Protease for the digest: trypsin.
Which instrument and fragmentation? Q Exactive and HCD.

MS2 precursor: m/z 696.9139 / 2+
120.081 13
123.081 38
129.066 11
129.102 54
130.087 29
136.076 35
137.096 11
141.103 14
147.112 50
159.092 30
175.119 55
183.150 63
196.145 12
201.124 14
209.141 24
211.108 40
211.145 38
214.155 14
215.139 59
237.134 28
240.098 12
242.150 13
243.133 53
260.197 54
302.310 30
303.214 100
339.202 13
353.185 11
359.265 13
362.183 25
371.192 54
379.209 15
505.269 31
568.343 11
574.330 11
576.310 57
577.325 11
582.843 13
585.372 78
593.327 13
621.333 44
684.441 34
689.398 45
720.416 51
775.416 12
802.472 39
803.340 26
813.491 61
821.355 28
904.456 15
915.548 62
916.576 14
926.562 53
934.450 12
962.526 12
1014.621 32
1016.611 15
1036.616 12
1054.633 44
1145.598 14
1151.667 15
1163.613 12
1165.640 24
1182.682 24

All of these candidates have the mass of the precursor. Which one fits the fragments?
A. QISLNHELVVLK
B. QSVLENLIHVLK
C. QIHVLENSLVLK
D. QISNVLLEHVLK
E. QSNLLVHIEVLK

C

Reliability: 99%
Marked peaks: 915.548 is y8 | 129.102 is y1-H2O | 260.197 is y2 | 720.416 is b6 | 147.112 is y1 | 802.472 is y7 | 1014.621 is y9 | 130.087 is y1-NH3 | 362.183 is b3-NH3 | 379.209 is b3 | 904.456 is b8-NH3 | 1151.667 is y10 | 214.155 is a2 | 242.150 is b2 | 359.265 is y3 | 574.330 is b5-NH3
Further peaks fit a co-eluting peptide: PLQQLEVPLISR (2+, m/z 696.91): 175.119 is y1 | 211.145 is b2 | 339.202 is b3 | 585.372 is y5 | 684.441 is y6 | 926.562 is y8 | 1054.633 is y9 | 1182.682 is y10